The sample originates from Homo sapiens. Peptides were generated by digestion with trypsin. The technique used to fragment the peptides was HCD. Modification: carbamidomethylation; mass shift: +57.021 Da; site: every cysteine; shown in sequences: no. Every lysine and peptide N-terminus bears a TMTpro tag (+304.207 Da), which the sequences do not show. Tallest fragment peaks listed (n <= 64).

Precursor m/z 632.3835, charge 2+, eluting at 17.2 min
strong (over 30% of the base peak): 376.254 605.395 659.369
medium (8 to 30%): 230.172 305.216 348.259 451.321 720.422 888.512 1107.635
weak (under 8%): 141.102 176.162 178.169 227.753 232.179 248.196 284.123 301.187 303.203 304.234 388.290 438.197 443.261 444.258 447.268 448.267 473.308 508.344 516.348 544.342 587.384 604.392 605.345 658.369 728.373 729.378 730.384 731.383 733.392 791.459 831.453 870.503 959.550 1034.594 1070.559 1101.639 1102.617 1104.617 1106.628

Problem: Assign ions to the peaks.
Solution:
451.321  y1 +K
508.344  y2 +G
605.395  y3 +P
720.422  y4 +D
791.459  y5 +A
888.512  y6 +P
376.254  b1 +A
473.308  b2 +P
544.342  b3 +A
659.369  b4 +D
587.384  y3-H2O
870.503  y6-H2O
348.259  a1
516.348  a3
284.123  PAD internal
438.197  PADPG internal
305.216  tag ion

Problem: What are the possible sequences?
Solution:
- APADPGK (near certain, 99%)